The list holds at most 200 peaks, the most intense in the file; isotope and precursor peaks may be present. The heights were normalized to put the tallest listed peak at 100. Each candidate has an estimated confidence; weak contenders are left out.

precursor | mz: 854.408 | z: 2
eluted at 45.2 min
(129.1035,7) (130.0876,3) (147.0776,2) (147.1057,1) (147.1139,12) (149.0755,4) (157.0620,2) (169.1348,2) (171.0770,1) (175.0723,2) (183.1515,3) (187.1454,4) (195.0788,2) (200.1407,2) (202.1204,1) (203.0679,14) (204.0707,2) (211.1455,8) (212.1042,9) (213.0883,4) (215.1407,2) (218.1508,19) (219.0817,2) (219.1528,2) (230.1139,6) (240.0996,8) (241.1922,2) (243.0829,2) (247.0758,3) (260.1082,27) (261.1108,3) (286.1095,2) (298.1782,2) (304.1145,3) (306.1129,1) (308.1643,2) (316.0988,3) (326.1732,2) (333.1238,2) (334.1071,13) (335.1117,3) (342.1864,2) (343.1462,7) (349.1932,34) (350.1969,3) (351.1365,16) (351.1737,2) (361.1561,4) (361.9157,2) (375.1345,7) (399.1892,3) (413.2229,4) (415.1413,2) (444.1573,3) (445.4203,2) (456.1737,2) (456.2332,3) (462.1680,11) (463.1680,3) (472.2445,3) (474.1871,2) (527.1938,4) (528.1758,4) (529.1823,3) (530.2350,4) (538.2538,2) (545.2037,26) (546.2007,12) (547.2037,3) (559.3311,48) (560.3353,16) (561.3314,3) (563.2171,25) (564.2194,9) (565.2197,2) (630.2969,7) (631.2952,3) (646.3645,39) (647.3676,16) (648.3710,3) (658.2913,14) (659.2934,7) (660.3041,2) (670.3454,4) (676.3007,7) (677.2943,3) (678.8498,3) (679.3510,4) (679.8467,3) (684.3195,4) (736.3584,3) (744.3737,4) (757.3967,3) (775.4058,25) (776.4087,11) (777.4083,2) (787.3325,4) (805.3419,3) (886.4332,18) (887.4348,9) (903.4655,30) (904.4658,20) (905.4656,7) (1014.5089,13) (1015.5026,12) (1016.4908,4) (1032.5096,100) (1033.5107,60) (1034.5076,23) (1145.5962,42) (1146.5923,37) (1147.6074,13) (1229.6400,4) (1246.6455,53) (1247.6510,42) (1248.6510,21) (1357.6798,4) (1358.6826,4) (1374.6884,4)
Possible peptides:
#1 SDMQTIEQESPIMAK (prob. 99%)
Backbone bonds with an ion: 12 of 14; Protein match: ADP-ribosylation factor GTPase-activating protein 3 (ARFGAP3, Q9NP61); Position in protein: 322-336; Organism: Homo sapiens; Neutral mass: 1706.801 Da; Order not fixed by the main ion series: S1-D2, P11-I12
Marked peaks: y1-H2O at 129.1035 | y1-NH3 at 130.0876 | y1 at 147.1139 | a2 at 175.0723 | int. PI-CO at 183.1515 | int. TI-CO at 187.1454 | y2-H2O at 200.1407 | int. QT-CO at 202.1204 | b2 at 203.0679 | b2 isotope at 204.0707 | int. PI at 211.1455 | int. QT-H2O at 212.1042 | int. TI at 215.1407 | y2 at 218.1508 | int. DM-CO at 219.0817 | y2 isotope at 219.1528 | int. QT at 230.1139 | int. DM at 247.0758 | int. MQ at 260.1082 | int. MQ isotope at 261.1108 | int. SPI at 298.1782 | a3 at 306.1129 | b3-H2O at 316.0988 | b3 at 334.1071 | b3 isotope at 335.1117 | int. PIM at 342.1864 | int. MQT-H2O at 343.1462 | y3 at 349.1932 | y3 isotope at 350.1969 | int. MQT at 361.1561 | int. DMQ at 375.1345 | int. PIMA at 413.2229 | b4-H2O at 444.1573 | b4 at 462.1680 | b4 isotope at 463.1680 | int. QTIE at 472.2445 | int. EQES at 474.1871 | b5-H2O at 545.2037 | y5 at 559.3311 | y5 isotope at 560.3353 | b5 at 563.2171 | b5 isotope at 564.2194 | b5 2nd isotope at 565.2197 | y6 at 646.3645 | y6 isotope at 647.3676 | y6 2nd isotope at 648.3710 | b6-H2O at 658.2913 | b6-H2O isotope at 659.2934 | b6 at 676.3007 | y12-H2O++ at 678.8498 | y12-H2O++ isotope at 679.3510 | y12-H2O++ 2nd isotope at 679.8467 | y13-H2O++ at 744.3737 | y7-H2O at 757.3967 | y7 at 775.4058 | y7 isotope at 776.4087 | y7 2nd isotope at 777.4083 | b7-H2O at 787.3325 | b7 at 805.3419 | y8-NH3 at 886.4332 | y8-NH3 isotope at 887.4348 | y8 at 903.4655 | y8 isotope at 904.4658 | y8 2nd isotope at 905.4656 | y9-H2O at 1014.5089 | y9 at 1032.5096 | y9 isotope at 1033.5107 | y9 2nd isotope at 1034.5076 | y10 at 1145.5962 | y10 isotope at 1146.5923 | y11 at 1246.6455 | y11 isotope at 1247.6510 | y11 2nd isotope at 1248.6510 | y12-NH3 at 1357.6798 | y12-NH3 isotope at 1358.6826 | y12 at 1374.6884

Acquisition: The sample analysed here came from Homo sapiens. Note that fragmentation was by HCD.